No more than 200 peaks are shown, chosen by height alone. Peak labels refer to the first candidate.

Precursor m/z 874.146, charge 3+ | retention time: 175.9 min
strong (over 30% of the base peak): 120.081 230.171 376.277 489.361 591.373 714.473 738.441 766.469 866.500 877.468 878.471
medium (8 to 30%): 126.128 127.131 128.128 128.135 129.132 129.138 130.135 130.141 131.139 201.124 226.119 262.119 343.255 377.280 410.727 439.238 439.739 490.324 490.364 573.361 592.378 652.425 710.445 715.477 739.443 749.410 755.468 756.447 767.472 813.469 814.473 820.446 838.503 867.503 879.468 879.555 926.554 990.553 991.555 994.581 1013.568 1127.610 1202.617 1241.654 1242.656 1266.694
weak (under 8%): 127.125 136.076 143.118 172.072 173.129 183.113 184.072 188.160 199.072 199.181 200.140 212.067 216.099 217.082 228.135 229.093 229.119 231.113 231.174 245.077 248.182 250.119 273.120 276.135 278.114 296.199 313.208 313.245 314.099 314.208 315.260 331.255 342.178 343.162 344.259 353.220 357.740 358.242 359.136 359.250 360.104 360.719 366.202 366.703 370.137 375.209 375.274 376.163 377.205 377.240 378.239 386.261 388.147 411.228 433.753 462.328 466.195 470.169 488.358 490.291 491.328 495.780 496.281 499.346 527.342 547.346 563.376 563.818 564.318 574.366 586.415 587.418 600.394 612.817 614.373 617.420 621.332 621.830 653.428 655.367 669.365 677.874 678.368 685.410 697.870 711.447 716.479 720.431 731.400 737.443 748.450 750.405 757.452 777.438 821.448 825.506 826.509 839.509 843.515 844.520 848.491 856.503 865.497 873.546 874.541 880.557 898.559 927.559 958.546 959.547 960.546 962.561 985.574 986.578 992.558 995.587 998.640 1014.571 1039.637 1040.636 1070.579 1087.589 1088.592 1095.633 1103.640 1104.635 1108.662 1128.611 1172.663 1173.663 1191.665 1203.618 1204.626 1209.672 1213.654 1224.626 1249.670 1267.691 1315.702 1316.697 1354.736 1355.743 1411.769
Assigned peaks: 120.081 imm(F), 126.128 reporter ion, 127.125 reporter ion, 127.131 reporter ion, 128.128 reporter ion, 128.135 reporter ion, 129.132 reporter ion, 129.138 reporter ion, 130.135 reporter ion, 130.141 reporter ion, 131.139 reporter ion, 136.076 imm(Y), 172.072 int(GN), 199.072 int(TD-H2O), 200.140 int(NL-CO), 201.124 int(DI-CO), 216.099 int(NT), 217.082 int(TD), 228.135 int(NL), 229.093 int(NN), 229.119 int(DI), 230.171 intact tag, 231.174 intact tag isotope, 250.119 int(NY-CO), 262.119 int(FN), 273.120 int(GNT), 276.135 int(FQ), 278.114 int(NY), 315.260 a1, 342.178 int(NNL), 343.162 int(DIN), 343.255 b1, 344.259 b1 isotope, 359.250 y1-NH3, 376.163 int(FNN), 376.277 y1, 377.280 y1 isotope, 388.147 int(GNTD), 462.328 a2, 489.361 y2, 490.324 b2, 490.364 y2 isotope, 491.328 b2 isotope, 563.376 a3, 573.361 b3-H2O, 574.366 b3-H2O isotope, 591.373 b3, 592.378 b3 isotope, 652.425 y3, 653.428 y3 isotope, 710.445 a4, 711.447 a4 isotope, 720.431 b4-H2O, 738.441 b4, 739.443 b4 isotope, 766.469 y4, 767.472 y4 isotope, 838.503 a5, 839.509 a5 isotope, 848.491 b5-H2O, 866.500 b5, 867.503 b5 isotope, 879.555 y5, 880.557 y5 isotope, 985.574 a6, 986.578 a6 isotope, 994.581 y6, 995.587 y6 isotope, 1013.568 b6, 1014.571 b6 isotope, 1095.633 y7, 1127.610 b7, 1128.611 b7 isotope, 1191.665 y8-H2O, 1209.672 y8, 1213.654 a8, 1224.626 b8-NH3, 1241.654 b8, 1242.656 b8 isotope, 1249.670 y9-NH3, 1266.694 y9, 1267.691 y9 isotope, 1354.736 b9, 1355.743 b9 isotope, 1411.769 b10
Top hit: [+229.1629]-LFTFQFNNLGNTDINYIK[+229.1629], confident
Modified residues: a TMT 6/10/11-plex tag on the N-terminus and a TMT 6/10/11-plex tag on K18
Chemical formula: C117[13C]8H188N26[15N]2O33
Monoisotopic mass: 2619.4103 Da
Explained intensity: 60%
Cleavages seen: 17 of 17
Source protein: Ubiquitin carboxyl-terminal hydrolase 15 (USP15, Q9Y4E8)
Residues: 711-728
Taxon: Homo sapiens
Measured neutral mass: 2619.416 Da

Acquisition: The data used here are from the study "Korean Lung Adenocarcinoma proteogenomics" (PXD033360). Organism: Homo sapiens. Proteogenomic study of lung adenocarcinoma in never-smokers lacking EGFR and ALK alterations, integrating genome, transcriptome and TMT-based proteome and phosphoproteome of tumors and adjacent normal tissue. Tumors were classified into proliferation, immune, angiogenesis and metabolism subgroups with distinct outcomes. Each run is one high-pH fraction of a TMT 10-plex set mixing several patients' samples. Sample details: material: lung tissue; clinical group: never-smoker lung adenocarcinoma without EGFR or ALK alteration; extract: tryptic peptides, high-pH reversed-phase fraction, global proteome; fraction: 4. The proteins underwent trypsin digestion. For these measurements the instrument was Q Exactive and fragmentation was done by HCD.